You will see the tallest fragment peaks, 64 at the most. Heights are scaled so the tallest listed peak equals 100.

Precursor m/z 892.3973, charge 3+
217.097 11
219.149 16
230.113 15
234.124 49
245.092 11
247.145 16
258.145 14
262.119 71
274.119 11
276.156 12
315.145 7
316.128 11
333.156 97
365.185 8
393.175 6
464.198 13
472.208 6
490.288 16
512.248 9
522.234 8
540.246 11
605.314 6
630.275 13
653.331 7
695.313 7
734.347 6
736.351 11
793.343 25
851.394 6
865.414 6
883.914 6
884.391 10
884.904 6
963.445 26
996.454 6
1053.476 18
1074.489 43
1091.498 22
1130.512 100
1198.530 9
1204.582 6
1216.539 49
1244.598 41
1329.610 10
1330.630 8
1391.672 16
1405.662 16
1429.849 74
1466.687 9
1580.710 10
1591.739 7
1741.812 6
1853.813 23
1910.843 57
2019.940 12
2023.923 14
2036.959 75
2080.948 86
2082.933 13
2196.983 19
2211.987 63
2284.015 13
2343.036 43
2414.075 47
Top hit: NFAMMGLGSGEGGHIYTTDMDTIEK (prob. 99%)
Elemental formula: C113H175N29O40S3
Calculated mass: 2674.1713 Da
Mass error: -0.5 ppm
Intensity explained: 52%
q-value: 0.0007
Source protein: E1 ubiquitin-activating enzyme (NEMVEDRAFT_v1g129964, A7SSG6)
Precursor neutral mass: 2674.170 Da
Residues whose order the peaks leave open: N1-F2, S9-E11, T22-I23, E24-K25
Fragment annotation:
- a2, 234.124
- b2-NH3, 245.092
- y2-H2O, 258.145
- b2, 262.119
- y2, 276.156
- b3-H2O, 315.145
- b3-NH3, 316.128
- b3, 333.156
- b4, 464.198
- y4, 490.288
- y5, 605.314
- y6, 736.351
- y7, 851.394
- y9, 1053.476
- y10-H2O, 1198.530
- y10, 1216.539
- y11, 1329.610
- y12, 1466.687
- y14, 1580.710
- y17, 1853.813
- y18, 1910.843
- y19, 2023.923
- y20, 2080.948
- y21, 2211.987
- y22, 2343.036
- y23, 2414.075

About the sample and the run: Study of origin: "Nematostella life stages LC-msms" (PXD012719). Sample origin: Nematostella vectensis. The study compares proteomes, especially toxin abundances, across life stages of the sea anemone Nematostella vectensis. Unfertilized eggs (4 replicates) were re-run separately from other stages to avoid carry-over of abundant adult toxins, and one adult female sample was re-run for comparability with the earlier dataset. Protease used: trypsin. MS instrument: Q Exactive. These are deconvoluted peaks, so an ion of higher charge, the precursor included, can appear at its 1+ m/z.